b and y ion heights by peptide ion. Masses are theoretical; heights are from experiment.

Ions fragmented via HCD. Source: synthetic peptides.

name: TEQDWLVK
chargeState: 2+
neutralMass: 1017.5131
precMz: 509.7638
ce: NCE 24
peaks:
  147.1128: 335  # y1
  231.0975: 603  # b2
  246.1812: 122  # y2
  359.2653: 69  # y3
  459.2400: 56  # y7^2
  660.3715: 189  # y5
  788.4301: 999  # y6
  917.4727: 70  # y7

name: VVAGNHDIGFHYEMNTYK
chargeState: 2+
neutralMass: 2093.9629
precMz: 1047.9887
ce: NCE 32
peaks:
  147.1128: 694  # y1
  199.1441: 371  # b2
  310.1761: 268  # y2
  411.2238: 430  # y3
  525.2667: 285  # y4
  578.3045: 394  # b6
  656.3073: 451  # y5
  693.3315: 840  # b7
  720.3387: 999  # b13^2
  785.3498: 616  # y6
  785.8590: 262  # b14^2
  806.4155: 470  # b8
  827.8696: 489  # y13^2
  842.8805: 372  # b15^2
  913.4017: 309  # y15^2
  948.4131: 720  # y7
  948.9203: 804  # y16^2
  998.4545: 215  # y17^2
  1010.5054: 537  # b10
  1085.4720: 476  # y8
  1147.5643: 418  # b11
  1232.5405: 257  # y9
  1289.5619: 853  # y10
  1310.6277: 233  # b12
  1402.6460: 499  # y11
  1439.6703: 331  # b13
  1517.6730: 426  # y12
  1654.7318: 247  # y13

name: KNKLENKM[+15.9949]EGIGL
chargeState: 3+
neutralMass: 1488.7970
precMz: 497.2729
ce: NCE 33
peaks:
  132.1019: 636  # y1
  189.1234: 999  # y2
  243.1452: 95  # b2
  302.2074: 21  # y3
  307.1870: 11  # b5^2
  364.2085: 11  # b6^2
  371.2401: 58  # b3
  382.2046: 7  # y7^2
  428.2560: 29  # b7^2
  484.3242: 40  # b4
  501.7737: 35  # b8^2
  566.2950: 60  # b9^2
  594.8057: 280  # b10^2
  613.3668: 63  # b5
  651.3477: 258  # b11^2
  679.8585: 143  # b12^2
  681.3583: 45  # y12^2
  727.4097: 43  # b6
  763.4019: 9  # y7
  855.5047: 30  # b7
  877.4448: 11  # y8
  1006.4874: 9  # y9
  1188.6041: 7  # b10

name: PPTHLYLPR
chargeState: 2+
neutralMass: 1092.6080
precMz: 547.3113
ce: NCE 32
peaks:
  175.1190: 98  # y1
  195.1128: 65  # b2
  272.1717: 105  # y2
  273.6554: 5  # b5^2
  296.1605: 86  # b3
  331.2052: 120  # y5^2
  355.1870: 6  # b6^2
  385.2558: 85  # y3
  399.7347: 507  # y6^2
  411.7291: 6  # b7^2
  450.2585: 248  # y7^2
  498.7849: 999  # y8^2
  546.3035: 60  # b5
  548.3191: 441  # y4
  661.4032: 408  # y5
  709.3668: 43  # b6
  798.4621: 243  # y6
  822.4509: 72  # b7
  899.5098: 253  # y7
  919.5036: 6  # b8
  996.5625: 337  # y8

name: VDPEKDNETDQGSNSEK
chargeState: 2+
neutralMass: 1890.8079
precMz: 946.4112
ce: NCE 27
peaks:
  477.2303: 17  # y4
  621.2839: 28  # y6
  684.3199: 12  # b6
  726.3159: 52  # y13^2
  749.3424: 55  # y7
  790.8372: 16  # y14^2
  839.3635: 999  # y15^2
  864.3694: 28  # y8
  896.8770: 56  # y16^2
  965.4171: 27  # y9
  1143.4800: 36  # b10
  1208.5026: 39  # y11
  1271.5386: 13  # b11
  1323.5295: 58  # y12
  1451.6245: 20  # y13

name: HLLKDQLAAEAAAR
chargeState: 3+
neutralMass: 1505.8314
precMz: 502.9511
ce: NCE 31
peaks:
  175.1190: 96  # y1
  246.1561: 33  # y2
  251.1503: 366  # b2
  294.6586: 11  # y6^2
  304.1818: 116  # b5^2
  317.1932: 111  # y3
  364.2343: 135  # b3
  368.2110: 63  # b6^2
  388.2303: 347  # y4
  424.7531: 103  # b7^2
  460.2716: 91  # b8^2
  492.3293: 35  # b4
  495.7902: 42  # b9^2
  517.2729: 427  # y5
  560.3115: 28  # b10^2
  572.3094: 93  # y11^2
  588.3100: 936  # y6
  595.8300: 29  # b11^2
  607.3562: 66  # b5
  628.8515: 155  # y12^2
  659.3471: 999  # y7
  685.3936: 111  # y13^2
  735.4148: 72  # b6
  772.4312: 182  # y8
  848.4988: 24  # b7
  900.4897: 37  # y9
  919.5359: 17  # b8
  990.5731: 13  # b9
  1015.5167: 95  # y10
  1143.6117: 14  # y11

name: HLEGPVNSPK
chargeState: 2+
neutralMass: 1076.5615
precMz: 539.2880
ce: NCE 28
peaks:
  147.1128: 32  # y1
  244.1656: 212  # y2
  251.1503: 676  # b2
  267.6372: 6  # b5^2
  331.1976: 84  # y3
  374.1928: 13  # b7^2
  380.1928: 97  # b3
  417.7089: 13  # b8^2
  437.2143: 42  # b4
  445.2405: 45  # y4
  470.7585: 11  # y9^2
  534.2671: 7  # b5
  633.3355: 60  # b6
  641.3617: 66  # y6
  698.3832: 314  # y7
  747.3784: 61  # b7
  827.4258: 999  # y8
  834.4105: 148  # b8
  931.4632: 8  # b9
  940.5098: 429  # y9

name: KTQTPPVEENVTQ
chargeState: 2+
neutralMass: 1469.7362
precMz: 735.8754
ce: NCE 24
peaks:
  147.0764: 394  # y1
  230.1499: 11  # b2
  248.1241: 999  # y2
  347.1925: 43  # y3
  358.2085: 35  # b3
  441.2400: 122  # b8^2
  459.2562: 351  # b4
  461.2354: 38  # y4
  505.7613: 27  # b9^2
  556.3090: 16  # b5
  562.7828: 164  # b10^2
  590.2780: 26  # y5
  612.3170: 241  # b11^2
  662.8408: 313  # b12^2
  719.3206: 55  # y6
  752.4301: 186  # b7
  881.4727: 90  # b8
  915.4418: 29  # y8
  1010.5153: 81  # b9
  1012.4946: 330  # y9
  1113.5422: 17  # y10
  1124.5582: 129  # b10
  1223.6266: 519  # b11
  1324.6743: 177  # b12